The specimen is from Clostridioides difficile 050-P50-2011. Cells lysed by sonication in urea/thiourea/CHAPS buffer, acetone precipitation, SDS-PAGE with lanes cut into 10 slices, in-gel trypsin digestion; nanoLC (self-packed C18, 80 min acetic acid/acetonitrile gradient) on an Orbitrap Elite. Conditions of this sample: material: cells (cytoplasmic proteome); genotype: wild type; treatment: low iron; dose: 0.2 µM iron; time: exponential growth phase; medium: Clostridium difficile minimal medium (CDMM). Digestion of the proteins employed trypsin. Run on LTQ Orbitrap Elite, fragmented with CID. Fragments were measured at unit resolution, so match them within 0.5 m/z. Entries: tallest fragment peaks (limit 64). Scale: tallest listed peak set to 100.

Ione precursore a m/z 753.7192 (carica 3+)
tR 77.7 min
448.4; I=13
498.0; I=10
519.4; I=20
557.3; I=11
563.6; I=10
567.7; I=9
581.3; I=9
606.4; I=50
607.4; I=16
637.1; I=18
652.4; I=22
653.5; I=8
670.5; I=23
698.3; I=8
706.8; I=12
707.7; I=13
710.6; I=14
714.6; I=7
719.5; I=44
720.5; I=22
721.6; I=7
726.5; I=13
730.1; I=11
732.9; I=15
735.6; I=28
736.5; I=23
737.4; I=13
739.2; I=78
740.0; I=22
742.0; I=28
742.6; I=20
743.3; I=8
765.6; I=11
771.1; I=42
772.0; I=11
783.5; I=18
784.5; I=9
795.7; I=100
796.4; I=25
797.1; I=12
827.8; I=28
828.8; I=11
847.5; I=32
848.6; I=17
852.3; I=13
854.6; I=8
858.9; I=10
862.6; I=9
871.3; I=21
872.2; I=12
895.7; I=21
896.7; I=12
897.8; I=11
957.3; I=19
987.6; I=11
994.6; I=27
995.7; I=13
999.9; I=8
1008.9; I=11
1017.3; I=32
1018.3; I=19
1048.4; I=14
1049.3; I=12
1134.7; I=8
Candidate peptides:
1. IIDGASILGM(ox)FMM(ox)GALSATTVK - 0.95
PTMs: oxidation on M10 and oxidation on M13; Formula: C98H167N23O31S3; Monoisotopic mass: 2258.1360 Da; Error: -0.1 ppm; Share of listed intensity explained: 66%; Bond coverage: 16 of 21; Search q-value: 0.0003
Matched peaks:
448.4; I=13 <y_4>
498.0; I=10 <y_10 2+>
519.4; I=20 <y_5>
557.3; I=11 <?>
563.6; I=10 <y_11 2+>
567.7; I=9 <?>
581.3; I=9 <?>
606.4; I=50 <y_6>
607.4; I=16 <y_6 13C>
637.1; I=18 <y_12 2+>
652.4; I=22 <b_7-H2O>
653.5; I=8 <b_7-H2O 13C>
670.5; I=23 <b_7>
698.3; I=8 <?>
706.8; I=12 <?>
707.7; I=13 <?>
710.6; I=14 <y_13 2+>
714.6; I=7 <?>
719.5; I=44 <y_7>
720.5; I=22 <y_7 13C>
721.6; I=7 <?>
726.5; I=13 <?>
730.1; I=11 <?>
732.9; I=15 <?>
735.6; I=28 <b_14 2+>
736.5; I=23 <?>
737.4; I=13 <?>
739.2; I=78 <y_14 2+>
740.0; I=22 <?>
742.0; I=28 <?>
742.6; I=20 <?>
743.3; I=8 <?>
765.6; I=11 <b_8-H2O>
771.1; I=42 <b_15 2+>
772.0; I=11 <?>
783.5; I=18 <b_8>
784.5; I=9 <b_8 13C>
795.7; I=100 <y_15 2+>
796.4; I=25 <?>
797.1; I=12 <?>
827.8; I=28 <b_16 2+>
828.8; I=11 <?>
847.5; I=32 <y_9>
848.6; I=17 <y_9 13C>
852.3; I=13 <y_16 2+>
854.6; I=8 <?>
858.9; I=10 <?>
862.6; I=9 <?>
871.3; I=21 <b_17 2+>
872.2; I=12 <?>
895.7; I=21 <y_17 2+>
896.7; I=12 <?>
897.8; I=11 <?>
957.3; I=19 <b_19 2+>
987.6; I=11 <b_10>
994.6; I=27 <y_10>
995.7; I=13 <y_10 13C>
999.9; I=8 <?>
1008.9; I=11 <?>
1017.3; I=32 <y_20 2+>
1018.3; I=19 <?>
1048.4; I=14 <?>
1049.3; I=12 <?>
1134.7; I=8 <b_11>